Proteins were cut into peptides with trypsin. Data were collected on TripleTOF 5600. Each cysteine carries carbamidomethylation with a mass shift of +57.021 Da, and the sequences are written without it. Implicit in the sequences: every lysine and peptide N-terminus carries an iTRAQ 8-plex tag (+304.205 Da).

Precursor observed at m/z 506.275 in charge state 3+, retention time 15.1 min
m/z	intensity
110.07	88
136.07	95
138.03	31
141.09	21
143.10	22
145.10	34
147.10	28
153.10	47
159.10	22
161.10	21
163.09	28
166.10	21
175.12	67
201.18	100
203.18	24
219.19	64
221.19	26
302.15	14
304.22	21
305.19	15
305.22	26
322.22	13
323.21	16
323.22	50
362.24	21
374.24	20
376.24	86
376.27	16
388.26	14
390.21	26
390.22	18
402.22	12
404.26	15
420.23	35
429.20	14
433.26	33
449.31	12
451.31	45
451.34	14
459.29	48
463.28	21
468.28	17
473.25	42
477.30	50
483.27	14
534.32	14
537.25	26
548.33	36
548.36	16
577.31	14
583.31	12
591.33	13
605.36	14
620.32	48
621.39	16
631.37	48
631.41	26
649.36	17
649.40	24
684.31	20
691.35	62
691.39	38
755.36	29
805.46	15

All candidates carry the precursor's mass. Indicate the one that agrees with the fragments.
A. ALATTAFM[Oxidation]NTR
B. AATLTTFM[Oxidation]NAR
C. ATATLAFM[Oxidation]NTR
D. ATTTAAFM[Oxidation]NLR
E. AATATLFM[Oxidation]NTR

C
The number of matched b and y ions is 6 for A, 4 for B, 9 for C, 3 for D and 6 for E.

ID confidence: 0.99
Fragment annotation: 376.24 [b(1)], 175.12 [y(1)], 691.35 [y(6)-CH4SO], 477.30 [b(2)], 631.37 [b(4)-H2O], 459.29 [b(2)-H2O], 473.25 [y(4)-CH4SO], 548.33 [b(3)], 755.36 [y(6)], 537.25 [y(4)], 390.21 [y(3)], 649.40 [b(4)], 684.31 [y(5)], 621.39 [a(4)], 449.31 [a(2)]